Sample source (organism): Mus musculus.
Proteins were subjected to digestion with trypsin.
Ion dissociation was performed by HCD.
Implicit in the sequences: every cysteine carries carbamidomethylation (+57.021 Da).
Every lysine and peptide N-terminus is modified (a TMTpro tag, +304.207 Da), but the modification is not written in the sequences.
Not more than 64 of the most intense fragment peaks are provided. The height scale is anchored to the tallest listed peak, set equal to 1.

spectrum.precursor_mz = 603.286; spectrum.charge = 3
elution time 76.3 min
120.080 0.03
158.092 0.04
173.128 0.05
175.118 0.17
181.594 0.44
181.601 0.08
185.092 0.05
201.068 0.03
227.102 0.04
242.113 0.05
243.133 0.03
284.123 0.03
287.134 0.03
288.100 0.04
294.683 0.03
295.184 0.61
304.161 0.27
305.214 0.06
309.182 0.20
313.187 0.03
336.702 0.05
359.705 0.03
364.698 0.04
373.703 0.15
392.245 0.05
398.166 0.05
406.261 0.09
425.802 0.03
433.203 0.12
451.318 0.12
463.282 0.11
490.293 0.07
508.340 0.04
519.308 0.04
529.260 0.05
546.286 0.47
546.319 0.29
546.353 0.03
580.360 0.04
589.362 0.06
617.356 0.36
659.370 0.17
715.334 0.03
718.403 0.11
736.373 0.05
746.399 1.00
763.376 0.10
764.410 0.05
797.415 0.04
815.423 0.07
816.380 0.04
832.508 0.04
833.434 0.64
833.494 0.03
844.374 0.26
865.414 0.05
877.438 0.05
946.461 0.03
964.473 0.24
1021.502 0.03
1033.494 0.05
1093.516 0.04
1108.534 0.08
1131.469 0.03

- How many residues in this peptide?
  13 residues long.

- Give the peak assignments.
  175.118 y1 +R, 304.161 y2 +E, 433.203 y3 +E, 546.286 y4 +L, 659.370 y5 +I, 746.399 y6 +S, 373.703 y6++, 833.434 y7 +S, 964.473 y8 +M, 1093.516 y9 +E, 406.261 b1 +T, 463.282 b2 +G, 715.334 b4 +T[+79.9663]A, 844.374 b5 +E, 158.092 y1-NH3, 287.134 y2-NH3, 529.260 y4-NH3, 364.698 y6-H2O++, 815.423 y7-H2O, 946.461 y8-H2O, 546.319 b3-H3PO4, 617.356 b4-H3PO4, 877.438 b6-H3PO4, 1131.469 b8-H2O, 816.380 a5, 243.133 internal LE, 305.214 tag ion

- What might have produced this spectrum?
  {"TGT[+79.9663]AEMSSILEER": "99%"}

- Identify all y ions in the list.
  y1, y2, y3, y4, y5, y6, y7, y8 and y9.

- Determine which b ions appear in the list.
  b1, b2, b4 and b5.